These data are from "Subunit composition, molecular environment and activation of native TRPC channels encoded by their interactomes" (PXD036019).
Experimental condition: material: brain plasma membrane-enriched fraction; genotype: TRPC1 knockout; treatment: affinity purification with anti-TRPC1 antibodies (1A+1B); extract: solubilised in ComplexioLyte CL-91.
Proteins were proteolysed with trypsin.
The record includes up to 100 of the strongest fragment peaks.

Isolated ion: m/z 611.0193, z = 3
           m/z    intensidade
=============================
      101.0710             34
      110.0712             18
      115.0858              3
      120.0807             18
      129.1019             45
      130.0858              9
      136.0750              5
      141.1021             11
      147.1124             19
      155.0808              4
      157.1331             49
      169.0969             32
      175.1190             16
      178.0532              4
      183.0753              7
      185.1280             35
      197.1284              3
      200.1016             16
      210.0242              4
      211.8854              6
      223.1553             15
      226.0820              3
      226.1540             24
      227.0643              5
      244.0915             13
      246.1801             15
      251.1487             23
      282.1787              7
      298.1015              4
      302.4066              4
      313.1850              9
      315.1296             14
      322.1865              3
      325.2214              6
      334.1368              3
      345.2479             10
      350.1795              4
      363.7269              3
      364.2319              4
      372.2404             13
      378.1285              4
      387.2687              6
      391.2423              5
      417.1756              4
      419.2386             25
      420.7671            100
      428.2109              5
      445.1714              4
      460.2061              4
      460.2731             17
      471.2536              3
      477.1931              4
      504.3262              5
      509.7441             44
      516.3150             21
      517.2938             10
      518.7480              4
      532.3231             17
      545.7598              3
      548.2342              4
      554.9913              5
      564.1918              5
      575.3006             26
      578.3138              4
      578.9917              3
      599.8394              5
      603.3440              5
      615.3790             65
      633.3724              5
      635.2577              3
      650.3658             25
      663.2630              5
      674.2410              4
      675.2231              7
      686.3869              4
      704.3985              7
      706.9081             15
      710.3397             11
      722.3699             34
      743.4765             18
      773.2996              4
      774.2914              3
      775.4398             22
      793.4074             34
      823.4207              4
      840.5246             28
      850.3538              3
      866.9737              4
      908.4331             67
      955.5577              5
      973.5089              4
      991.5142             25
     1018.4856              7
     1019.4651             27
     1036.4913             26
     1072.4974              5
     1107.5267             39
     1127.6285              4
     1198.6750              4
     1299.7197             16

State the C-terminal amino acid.
Arginine (R).

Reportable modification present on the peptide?
No, none to report.

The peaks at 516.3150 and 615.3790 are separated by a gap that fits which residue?
The difference is 99.0640, which corresponds to valine (V), residue mass 99.0684.

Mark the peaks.
175.12	y1
387.27	y3
516.32	y4
615.38	y5
743.48	y6
372.24	y6^2
840.52	y7
420.77	y7^2
955.56	y8
1127.63	y10
1198.68	y11
599.84	y11^2
1299.72	y12
650.37	y12^2
706.91	y13^2
517.29	y14^3
554.99	y15^3
169.10	b2
282.18	b3
419.24	b4
532.32	b5
633.37	b6
704.40	b7
775.44	b8
991.51	b10
363.73	y6-NH3^2
686.39	b7-H2O
973.51	b10-H2O
141.10	a2
391.24	a4
504.33	a5
322.19	internal AIH
325.22	internal PKV
364.23	internal IHI
110.07	H immonium

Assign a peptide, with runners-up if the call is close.
PAIHITAATDPKVEIVR (firm)